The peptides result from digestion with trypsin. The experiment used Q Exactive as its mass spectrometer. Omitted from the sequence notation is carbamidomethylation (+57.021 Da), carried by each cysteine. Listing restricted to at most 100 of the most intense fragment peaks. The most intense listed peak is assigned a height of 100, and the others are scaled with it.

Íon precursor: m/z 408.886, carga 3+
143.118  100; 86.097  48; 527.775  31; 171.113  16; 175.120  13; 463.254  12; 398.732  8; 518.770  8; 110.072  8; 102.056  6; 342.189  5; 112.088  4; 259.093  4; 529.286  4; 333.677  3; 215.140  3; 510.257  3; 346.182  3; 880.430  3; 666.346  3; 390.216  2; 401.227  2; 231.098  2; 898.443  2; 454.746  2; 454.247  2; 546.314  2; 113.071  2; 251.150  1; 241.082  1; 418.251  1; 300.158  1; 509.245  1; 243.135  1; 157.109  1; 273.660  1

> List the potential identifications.
GLEELHQSRR (secure)

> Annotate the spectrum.
imm. L/I 86.097; imm. E 102.056; imm. H 110.072; imm. R-NH3 112.088; a2 143.118; y1-H2O 157.109; b2 171.113; y1 175.120; int LE-CO 215.140; int EE-CO 231.098; int EE-H2O 241.082; int LE 243.135; int LH 251.150; int EE 259.093; y4^2+ 273.660; b3 300.158; y5-NH3^2+ 333.677; y5^2+ 342.189; y6-NH3^2+ 390.216; y6^2+ 398.732; y3-NH3 401.227; y3 418.251; y7-H2O^2+ 454.247; y7-H2O^2+ isotope 454.746; y7^2+ 463.254; y8-H2O^2+ 518.770; y8^2+ 527.775; y4-NH3 529.286; y4 546.314; y5-NH3 666.346

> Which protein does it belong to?
Mitochondrial ribosomal protein S18 (LtaPh_3623400, A0A640KWC9, Leishmania tarentolae), residues 229 to 238.

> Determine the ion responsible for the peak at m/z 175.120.
At m/z 175.120 the ion is y1, which denotes the last residue (R), charge 1+.

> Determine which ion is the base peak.
That's a2 at m/z 143.118, in other words the first 2 residues (GL), charge 1+, minus CO.